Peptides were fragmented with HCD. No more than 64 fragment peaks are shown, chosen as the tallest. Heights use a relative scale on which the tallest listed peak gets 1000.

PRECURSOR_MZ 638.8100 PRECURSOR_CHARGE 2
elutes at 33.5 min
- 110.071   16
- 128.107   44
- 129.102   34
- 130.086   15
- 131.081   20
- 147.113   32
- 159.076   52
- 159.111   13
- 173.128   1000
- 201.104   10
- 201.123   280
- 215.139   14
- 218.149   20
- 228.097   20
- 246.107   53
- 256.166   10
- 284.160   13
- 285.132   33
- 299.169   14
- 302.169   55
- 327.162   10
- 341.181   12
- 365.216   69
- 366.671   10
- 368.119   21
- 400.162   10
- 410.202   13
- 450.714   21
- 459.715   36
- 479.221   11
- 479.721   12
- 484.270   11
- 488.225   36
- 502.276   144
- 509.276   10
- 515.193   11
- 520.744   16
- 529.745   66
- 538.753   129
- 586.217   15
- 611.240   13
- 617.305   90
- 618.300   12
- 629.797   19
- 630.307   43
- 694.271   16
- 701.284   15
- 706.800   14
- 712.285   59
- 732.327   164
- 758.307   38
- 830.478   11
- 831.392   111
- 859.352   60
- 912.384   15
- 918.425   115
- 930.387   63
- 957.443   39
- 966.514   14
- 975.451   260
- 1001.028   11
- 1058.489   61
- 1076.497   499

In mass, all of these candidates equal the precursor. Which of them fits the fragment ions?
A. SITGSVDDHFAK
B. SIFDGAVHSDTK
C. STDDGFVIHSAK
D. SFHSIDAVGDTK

(A)

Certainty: 99%
Peak assignments: 147.113: y(1), 218.149: y(2), 365.216: y(3), 502.276: y(4), 617.305: y(5), 732.327: y(6), 366.671: y(6)^2, 831.392: y(7), 918.425: y(8), 459.715: y(8)^2, 975.451: y(9), 488.225: y(9)^2, 1076.497: y(10), 538.753: y(10)^2, 201.123: b(2), 302.169: b(3), 129.102: y(1)-H2O, 130.086: y(1)-NH3, 450.714: y(8)-H2O^2, 957.443: y(9)-H2O, 479.221: y(9)-H2O^2, 479.721: y(9)-NH3^2, 1058.489: y(10)-H2O, 529.745: y(10)-H2O^2, 284.160: b(3)-H2O, 341.181: b(4)-H2O, 173.128: a(2), 629.797: parent-H2O^2, 131.081: int TG-CO, 159.076: int TG, 215.139: int IT, 228.097: int TGS-H2O, 246.107: int TGS, 285.132: int HF, 368.119: int DDH, 400.162: int DHF, 110.071: H immonium